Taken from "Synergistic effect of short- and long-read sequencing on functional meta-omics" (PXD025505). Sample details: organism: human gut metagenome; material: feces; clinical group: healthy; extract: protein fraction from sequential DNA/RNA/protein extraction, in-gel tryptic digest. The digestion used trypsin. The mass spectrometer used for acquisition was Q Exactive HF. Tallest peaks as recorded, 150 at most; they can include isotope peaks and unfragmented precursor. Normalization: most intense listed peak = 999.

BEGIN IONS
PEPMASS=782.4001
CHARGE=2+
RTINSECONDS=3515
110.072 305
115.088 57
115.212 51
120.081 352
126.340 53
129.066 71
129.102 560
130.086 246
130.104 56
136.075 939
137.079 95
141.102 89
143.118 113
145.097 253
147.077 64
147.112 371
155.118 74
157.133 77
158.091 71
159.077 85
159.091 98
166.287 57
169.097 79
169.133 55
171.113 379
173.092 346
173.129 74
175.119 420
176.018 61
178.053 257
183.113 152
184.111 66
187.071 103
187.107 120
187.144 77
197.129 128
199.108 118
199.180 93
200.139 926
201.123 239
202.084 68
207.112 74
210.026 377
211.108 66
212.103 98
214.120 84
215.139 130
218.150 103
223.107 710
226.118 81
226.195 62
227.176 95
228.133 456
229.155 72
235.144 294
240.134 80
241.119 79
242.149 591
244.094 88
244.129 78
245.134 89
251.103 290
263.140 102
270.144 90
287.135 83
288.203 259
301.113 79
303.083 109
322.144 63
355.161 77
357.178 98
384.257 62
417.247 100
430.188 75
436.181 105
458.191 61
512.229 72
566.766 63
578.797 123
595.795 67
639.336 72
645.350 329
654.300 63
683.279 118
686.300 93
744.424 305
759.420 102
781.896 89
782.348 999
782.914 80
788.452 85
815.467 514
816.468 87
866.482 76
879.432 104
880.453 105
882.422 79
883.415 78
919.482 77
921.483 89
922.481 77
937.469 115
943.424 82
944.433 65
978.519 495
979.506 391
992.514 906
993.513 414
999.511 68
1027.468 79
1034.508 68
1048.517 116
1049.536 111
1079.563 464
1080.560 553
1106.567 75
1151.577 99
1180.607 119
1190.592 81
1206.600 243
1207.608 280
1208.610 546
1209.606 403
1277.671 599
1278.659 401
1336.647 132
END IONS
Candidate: TANPTTYAVVEEIR
Probability correct: 90%
Other possibilities: none
Mods: none | Molecular formula: C68H110N18O24 | Calculated monoisotopic mass: 1562.7940 Da | Bond coverage: 11 of 13 | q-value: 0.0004 | Precursor neutral mass: 1562.786 Da | Order taken from the database: T1-A2, V10-E11
Explained peaks: 136.075 imm Y | 1277.671 y11 | 1080.560 y9 isotope | 815.467 y7 | 978.519 y8 | 1079.563 y9 | 175.119 y1 | 173.092 b2 | 645.350 y5 | 744.424 y6 | 288.203 y2 | 145.097 a2 | 1180.607 y10 | 417.247 y3 | 137.079 imm Y isotope | 816.468 y7 isotope | 287.135 b3 | 639.336 y11^2+ | 158.091 y1-NH3